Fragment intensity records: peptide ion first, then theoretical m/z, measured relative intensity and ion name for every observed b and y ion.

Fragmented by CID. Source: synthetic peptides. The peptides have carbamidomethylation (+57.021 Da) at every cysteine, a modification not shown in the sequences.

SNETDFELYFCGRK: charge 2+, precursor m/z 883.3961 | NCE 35
303.214 1 y_2+
331.125 7 b_3+
360.235 10 y_3+
432.173 4 b_4+
472.245 3 y_7++
520.266 28 y_4+
536.766 1 y_8++
547.199 11 b_5+
610.300 27 y_9++
667.334 85 y_5+
694.268 5 b_6+
718.337 49 y_11++
782.859 32 y_12++
823.310 16 b_7+
830.398 100 y_6+
839.880 8 y_13++
936.395 11 b_8+
943.482 73 y_7+
1072.524 45 y_8+
1099.458 10 b_9+
1219.593 62 y_9+
1246.526 3 b_10+
1334.620 20 y_10+
1406.557 1 b_11+
1435.667 14 y_11+
1463.578 1 b_12+
1564.710 4 y_12+
1619.679 5 b_13+
1678.753 1 y_13+

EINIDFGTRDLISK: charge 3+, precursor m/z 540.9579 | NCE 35
230.660 1 y_4++
234.145 1 y_2+
243.134 1 b_2+
288.174 1 y_5++
347.229 1 y_3+
357.177 1 b_3+
366.224 1 y_6++
416.748 1 y_7++
445.259 6 y_8++
460.313 13 y_4+
470.261 1 b_4+
518.793 9 y_9++
523.767 1 b_9++
575.340 1 y_5+
576.306 100 y_10++
581.280 1 b_10++
585.288 1 b_5+
632.848 12 y_11++
637.822 1 b_11++
694.364 1 b_12++
731.441 1 y_6+
732.356 1 b_6+
737.880 1 b_13++
746.412 1 y_13++
789.378 1 b_7+
832.489 1 y_7+
889.510 1 y_8+

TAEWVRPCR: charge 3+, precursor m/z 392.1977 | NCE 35
168.078 1 y_2++
173.092 12 b_2+
175.119 1 y_1+
216.605 1 y_3++
294.655 4 y_4++
302.135 2 b_3+
335.150 1 y_2+
344.190 5 y_5++
372.195 2 b_6++
420.722 1 b_7++
432.202 1 y_3+
437.229 17 y_6++
488.214 1 b_4+
500.737 1 b_8++
501.751 100 y_7++
537.269 16 y_8++
587.282 1 b_5+
588.303 1 y_4+
687.372 1 y_5+
743.383 1 b_6+

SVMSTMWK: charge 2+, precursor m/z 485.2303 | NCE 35
147.113 2 y_1+
187.108 25 b_2+
283.144 1 y_4++
318.148 5 b_3+
326.660 1 y_5++
333.192 2 y_2+
392.180 33 y_6++
405.180 3 b_4+
441.714 4 y_7++
464.233 3 y_3+
506.228 1 b_5+
565.280 4 y_4+
637.268 2 b_6+
652.312 18 y_5+
783.353 100 y_6+
823.348 5 b_7+
882.421 1 y_7+

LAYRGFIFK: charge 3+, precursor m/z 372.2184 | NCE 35
147.113 7 y_1+
185.128 19 b_2+
204.136 1 y_3++
252.650 3 b_4++
281.161 1 b_5++
294.181 22 y_2+
306.181 2 y_5++
384.232 2 y_6++
407.265 3 y_3+
465.763 73 y_7++
501.282 100 y_8++
504.293 2 b_4+
554.334 1 y_4+
561.314 1 b_5+
611.355 1 y_5+
708.383 1 b_6+
821.467 1 b_7+

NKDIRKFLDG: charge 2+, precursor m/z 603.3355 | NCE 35
191.066 1 y_2+
243.145 6 b_2+
290.160 1 y_5++
304.150 2 y_3+
314.182 1 b_5++
358.172 12 b_3+
368.211 1 y_6++
378.230 1 b_6++
424.753 4 y_7++
451.219 3 y_4+
451.764 9 b_7++
471.256 5 b_4+
482.267 4 y_8++
508.306 33 b_8++
546.314 10 y_9++
565.819 100 b_9++
579.314 6 y_5+
627.357 4 b_5+
735.415 8 y_6+
755.452 10 b_6+
848.499 31 y_7+
902.521 4 b_7+
963.526 36 y_8+
1015.605 1 b_8+
1091.621 1 y_9+

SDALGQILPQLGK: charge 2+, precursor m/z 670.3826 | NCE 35
203.066 1 b_2+
204.134 2 y_2+
274.103 8 b_3+
317.218 3 y_3+
328.211 1 y_6++
384.753 1 y_7++
387.187 7 b_4+
444.209 4 b_5+
445.277 2 y_4+
477.293 1 y_9++
533.835 5 y_10++
542.330 100 y_5+
569.353 9 y_11++
572.267 11 b_6+
626.867 1 y_12++
655.414 47 y_6+
685.352 23 b_7+
768.498 30 y_7+
798.436 61 b_8+
895.488 2 b_9+
896.556 11 y_8+
953.578 36 y_9+
1023.547 4 b_10+
1066.662 3 y_10+
1136.631 15 b_11+
1137.699 5 y_11+
1193.652 3 b_12+

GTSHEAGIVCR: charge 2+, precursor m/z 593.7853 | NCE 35
175.119 4 y_1+
246.108 1 b_3+
256.609 1 b_5++
292.127 1 b_6++
320.638 2 b_7++
335.150 16 y_2+
338.184 2 y_6++
377.180 1 b_8++
383.167 13 b_4+
434.218 33 y_3+
471.235 85 y_8++
512.210 41 b_5+
514.751 54 y_9++
547.302 13 y_4+
565.275 16 y_10++
583.247 27 b_6+
604.324 63 y_5+
640.269 6 b_7+
675.361 100 y_6+
753.353 20 b_8+
804.403 71 y_7+
852.421 12 b_9+
941.462 8 y_8+
1012.452 6 b_10+
1028.494 4 y_9+

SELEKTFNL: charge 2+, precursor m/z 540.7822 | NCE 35
217.082 53 b_2+
246.145 12 y_2+
294.155 1 b_5++
311.682 1 y_5++
330.166 18 b_3+
344.679 1 b_6++
376.203 1 y_6++
393.213 9 y_3+
418.213 1 b_7++
432.745 31 y_7++
459.209 22 b_4+
475.235 70 b_8++
494.261 10 y_4+
497.266 2 y_8++
587.304 8 b_5+
622.356 31 y_5+
688.351 7 b_6+
751.398 48 y_6+
835.420 22 b_7+
864.483 100 y_7+
949.463 17 b_8+
993.525 1 y_8+